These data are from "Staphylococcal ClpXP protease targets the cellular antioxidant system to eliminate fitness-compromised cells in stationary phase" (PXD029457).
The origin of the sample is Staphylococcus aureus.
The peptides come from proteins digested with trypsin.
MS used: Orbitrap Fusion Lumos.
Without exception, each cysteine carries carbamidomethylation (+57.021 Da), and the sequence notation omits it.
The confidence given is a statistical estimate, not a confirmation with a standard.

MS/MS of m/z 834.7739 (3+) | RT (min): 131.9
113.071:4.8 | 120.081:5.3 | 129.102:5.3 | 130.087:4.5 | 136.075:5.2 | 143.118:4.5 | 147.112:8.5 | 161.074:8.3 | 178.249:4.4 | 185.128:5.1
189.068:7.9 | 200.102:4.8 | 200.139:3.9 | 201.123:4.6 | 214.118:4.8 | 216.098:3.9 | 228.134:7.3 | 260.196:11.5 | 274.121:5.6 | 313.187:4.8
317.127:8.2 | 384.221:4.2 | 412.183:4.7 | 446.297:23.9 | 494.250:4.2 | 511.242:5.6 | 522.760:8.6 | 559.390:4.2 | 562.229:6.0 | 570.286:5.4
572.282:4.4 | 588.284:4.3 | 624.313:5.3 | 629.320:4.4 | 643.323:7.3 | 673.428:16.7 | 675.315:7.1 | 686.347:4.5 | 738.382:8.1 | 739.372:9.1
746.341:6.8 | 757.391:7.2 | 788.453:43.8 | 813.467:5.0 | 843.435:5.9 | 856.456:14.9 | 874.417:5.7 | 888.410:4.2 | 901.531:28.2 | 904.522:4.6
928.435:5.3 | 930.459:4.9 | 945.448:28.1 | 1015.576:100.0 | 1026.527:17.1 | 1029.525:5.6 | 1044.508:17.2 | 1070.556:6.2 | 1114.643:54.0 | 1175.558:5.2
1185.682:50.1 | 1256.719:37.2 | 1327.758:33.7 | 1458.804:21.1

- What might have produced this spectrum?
  GMQSSALAQAVMAAAVNIDNLSVIK, 99%

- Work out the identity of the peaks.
  m/z 147.112: y1
m/z 260.196: y2
m/z 446.297: y4
m/z 559.390: y5
m/z 673.428: y6
m/z 788.453: y7
m/z 901.531: y8
m/z 1015.576: y9
m/z 1114.643: y10
m/z 1185.682: y11
m/z 1256.719: y12
m/z 1327.758: y13
m/z 1458.804: y14
m/z 189.068: b2
m/z 317.127: b3
m/z 562.229: b6
m/z 675.315: b7
m/z 746.341: b8
m/z 874.417: b9
m/z 945.448: b10
m/z 1044.508: b11
m/z 1175.558: b12
m/z 129.102: y1-H2O
m/z 130.087: y1-NH3
m/z 161.074: a2
m/z 185.128: int(AL)
m/z 200.102: int(AQ)
m/z 200.139: int(NI-CO)
m/z 201.123: int(LS)
m/z 214.118: int(VN)
m/z 216.098: int(QS)
m/z 228.134: int(NI)
m/z 274.121: int(MAA)
m/z 313.187: int(LAQ)
m/z 384.221: int(ALAQ)

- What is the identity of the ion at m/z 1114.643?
  For m/z 1114.643, the assignment is y10: the last 10 residues (VNIDNLSVIK), charge 1+.

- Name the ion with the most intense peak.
  mz=1015.576; ion=y9; description=the last 9 residues (NIDNLSVIK), charge 1+

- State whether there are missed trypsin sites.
  Zero missed sites.

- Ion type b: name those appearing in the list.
  b2, b3, b6, b7, b8, b9, b10, b11 and b12.